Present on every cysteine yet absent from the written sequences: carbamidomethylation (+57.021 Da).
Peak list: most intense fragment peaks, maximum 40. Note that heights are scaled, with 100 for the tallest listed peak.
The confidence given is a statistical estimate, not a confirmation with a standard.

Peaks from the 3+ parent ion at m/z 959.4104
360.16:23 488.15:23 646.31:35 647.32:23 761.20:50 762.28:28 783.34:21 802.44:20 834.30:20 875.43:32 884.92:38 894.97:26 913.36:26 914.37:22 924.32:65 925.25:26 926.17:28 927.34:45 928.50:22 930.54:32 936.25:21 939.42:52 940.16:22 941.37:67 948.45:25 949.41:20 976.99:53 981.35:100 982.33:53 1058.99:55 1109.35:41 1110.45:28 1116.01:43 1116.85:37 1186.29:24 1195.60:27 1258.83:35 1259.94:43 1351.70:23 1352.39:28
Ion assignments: 360.16 (y3 +GQR), 488.15 (y4 +Q), 646.31 (y6 +SA), 761.20 (y7 +D), 924.32 (y8 +Y), 981.35 (y9 +G), 1109.35 (y11 +GA), 802.44 (y15++), 930.54 (y25+++), 783.34 (b13++), 834.30 (b14++ +T), 913.36 (b16++ +TG), 948.45 (b17++ +A), 976.99 (b18++ +G), 1116.01 (b20++ +YD), 1258.83 (b23++ +SAQ), 1351.70 (b25++ +GQ), 875.43 (b15-H2O++), 939.42 (b17-H2O++), 1186.29 (b22-H2O++ or b22-NH3++), 762.28 (y7 isotope), 925.25 (y8 isotope), 982.33 (y9 isotope), 1110.45 (y11 isotope)
ID: SQEEQERPSSDYETTGAGYDSAQGQR
Probability: 90%
Other possibilities: none found
Modifications: none; Calculated mass: 2875.2129 Da; Mass error: -1.2 ppm; Cleavages seen: 13 of 25; Neutral mass: 2875.209 Da; Residues whose order the peaks leave open: Q2-D11, Y12-E13, S21-A22, G24-Q25

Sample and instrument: The peptides result from digestion with trypsin. Frag. method: CID. Fragment tolerance: 0.5 m/z.